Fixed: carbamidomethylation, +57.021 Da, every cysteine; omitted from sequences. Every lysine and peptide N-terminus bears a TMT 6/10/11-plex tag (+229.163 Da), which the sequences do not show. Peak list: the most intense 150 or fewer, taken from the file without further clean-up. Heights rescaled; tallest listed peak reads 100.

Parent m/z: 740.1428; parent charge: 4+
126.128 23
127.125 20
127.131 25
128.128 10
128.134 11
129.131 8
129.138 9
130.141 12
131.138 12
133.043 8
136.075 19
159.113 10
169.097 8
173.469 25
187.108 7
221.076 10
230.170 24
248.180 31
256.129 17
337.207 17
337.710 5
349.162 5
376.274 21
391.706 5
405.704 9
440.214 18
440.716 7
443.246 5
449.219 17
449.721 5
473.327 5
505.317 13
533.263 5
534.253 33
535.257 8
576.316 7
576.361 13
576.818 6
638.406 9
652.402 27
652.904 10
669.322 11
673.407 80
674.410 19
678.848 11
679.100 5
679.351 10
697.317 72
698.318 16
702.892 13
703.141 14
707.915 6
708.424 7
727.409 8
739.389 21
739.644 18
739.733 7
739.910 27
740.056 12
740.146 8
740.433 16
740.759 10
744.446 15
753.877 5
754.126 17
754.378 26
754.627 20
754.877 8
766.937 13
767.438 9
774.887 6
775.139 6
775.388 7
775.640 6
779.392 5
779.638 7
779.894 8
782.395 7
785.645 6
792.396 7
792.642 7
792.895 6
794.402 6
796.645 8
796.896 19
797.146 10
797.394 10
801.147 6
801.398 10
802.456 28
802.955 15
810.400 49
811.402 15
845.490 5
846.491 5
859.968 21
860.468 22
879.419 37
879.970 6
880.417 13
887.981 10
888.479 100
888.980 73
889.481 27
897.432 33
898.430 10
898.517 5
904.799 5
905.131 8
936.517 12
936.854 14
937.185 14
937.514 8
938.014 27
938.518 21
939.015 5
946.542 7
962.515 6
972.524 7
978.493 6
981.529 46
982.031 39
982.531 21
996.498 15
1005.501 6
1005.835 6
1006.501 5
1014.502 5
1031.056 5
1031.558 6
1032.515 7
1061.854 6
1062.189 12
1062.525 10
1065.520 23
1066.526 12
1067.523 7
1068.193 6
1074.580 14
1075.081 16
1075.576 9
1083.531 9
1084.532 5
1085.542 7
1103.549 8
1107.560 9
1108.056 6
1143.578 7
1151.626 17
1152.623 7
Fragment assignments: tag reporter 126.128, tag reporter 127.125, tag reporter 127.131, tag reporter 128.128, tag reporter 128.134, tag reporter 129.131, tag reporter 129.138, tag reporter 130.141, tag reporter 131.138, Imm-C(cam) 133.043, Imm-Y 136.075, int. SV-CO 159.113, int. AP 169.097, int. SV 187.108, tag ion 230.170, y4++ 337.207, y4++ M+1 337.710, y1 376.274, y2 505.317, b3 534.253, b3 M+1 535.257, y8++ 652.402, y8++ M+1 652.904, a4 669.322, y4 673.407, y4 M+1 674.410, b4 697.317, b4 M+1 698.318, precursor++++ 740.146, y5 744.446, y10++ 766.937, y10++ M+1 767.438, b5-H2O 792.396, y11++ 802.456, y11++ M+1 802.955, b5 810.400, b5 M+1 811.402, y6 845.490, y6 M+1 846.491, y12++ 859.968, y12++ M+1 860.468, b6-H2O 879.419, y13-NH3++ 879.970, b6-H2O M+1 880.417, y13++ 888.479, y13++ M+1 888.980, y13++ M+2 889.481, b6 897.432, b6 M+1 898.430, y14++ 938.014, y14++ M+1 938.518, y14++ M+2 939.015, y7 946.542, y15-H2O++ 972.524, b7-H2O 978.493, y15++ 981.529, y15++ M+1 982.031, y15++ M+2 982.531, b7 996.498, y16++ 1031.056, y16++ M+1 1031.558, b8-H2O 1065.520, b8-H2O M+1 1066.526, b8-H2O M+2 1067.523, y17++ 1074.580, y17++ M+1 1075.081, y17++ M+2 1075.576, b8 1083.531, b8 M+1 1084.532, b8 M+2 1085.542, b17++ 1107.560, b17++ M+1 1108.056
Peptide: SGCYISVSVGDANDKTTAPAEK
Match confidence: very high
Modifications: only the fixed ones; Precursor mass error: +0.0 ppm; Bonds covered: 17 of 21; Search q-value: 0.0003; Precursor neutral mass: 2956.542 Da

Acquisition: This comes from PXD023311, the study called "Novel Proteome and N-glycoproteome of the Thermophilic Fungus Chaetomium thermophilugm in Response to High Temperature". Source species: Thermochaetoides thermophila. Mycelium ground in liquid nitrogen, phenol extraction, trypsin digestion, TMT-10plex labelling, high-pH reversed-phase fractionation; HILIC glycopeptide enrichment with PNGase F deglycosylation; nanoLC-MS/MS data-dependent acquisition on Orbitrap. Recorded for this sample: strain: CGMCC 3.17990; material: mycelium; medium: CCM medium; time: 3 days growth; temperature: 30, 50 and 55 °C mixed in one TMT set; fraction: 18. Enzyme used for proteolysis: trypsin. Fragmentation was carried out by HCD, with Q Exactive Plus as the instrument.